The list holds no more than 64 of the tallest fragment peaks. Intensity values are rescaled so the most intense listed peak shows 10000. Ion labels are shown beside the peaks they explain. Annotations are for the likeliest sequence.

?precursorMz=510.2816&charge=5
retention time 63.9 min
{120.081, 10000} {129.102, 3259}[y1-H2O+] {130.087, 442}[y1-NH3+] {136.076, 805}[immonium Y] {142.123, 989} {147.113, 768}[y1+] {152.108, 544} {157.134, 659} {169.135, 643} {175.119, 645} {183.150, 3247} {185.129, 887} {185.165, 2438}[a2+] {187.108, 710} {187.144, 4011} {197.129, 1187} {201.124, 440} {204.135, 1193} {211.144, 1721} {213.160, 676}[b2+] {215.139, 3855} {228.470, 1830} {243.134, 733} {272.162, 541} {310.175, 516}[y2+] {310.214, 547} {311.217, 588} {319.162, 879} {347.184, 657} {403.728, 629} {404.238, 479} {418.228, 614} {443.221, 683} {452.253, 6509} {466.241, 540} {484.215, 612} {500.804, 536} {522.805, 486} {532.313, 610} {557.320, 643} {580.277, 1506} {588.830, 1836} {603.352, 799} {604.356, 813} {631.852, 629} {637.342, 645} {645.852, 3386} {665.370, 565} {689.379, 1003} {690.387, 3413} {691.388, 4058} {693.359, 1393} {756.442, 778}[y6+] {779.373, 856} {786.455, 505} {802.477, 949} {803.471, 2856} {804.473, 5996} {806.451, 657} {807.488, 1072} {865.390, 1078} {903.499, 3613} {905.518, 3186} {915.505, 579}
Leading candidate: VIQDVLEDKVLSVHTDPVHLYK
Reliability: low, 60%
Not ruled out: something unlisted (low, 40%)
Likely co-fragmented peptide: LAIKPFHPSANNFPIPLLHMHR [z=5] - 175.119 is y1+, 185.129 is b2+, 443.221 is y3+, 580.277 is y4+, 693.359 is y5+, 806.451 is y6+, 807.488 is b7+, 903.499 is y7+

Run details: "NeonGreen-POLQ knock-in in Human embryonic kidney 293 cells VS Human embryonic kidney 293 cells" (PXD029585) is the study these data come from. The sample was prepared from Homo sapiens. The sample: strain: HEK-293T; material: nuclear extract; extract: mNeonGreen-Trap immunoprecipitation. Peptides were produced with trypsin as the protease. Measured on Orbitrap Exploris 480 (HCD).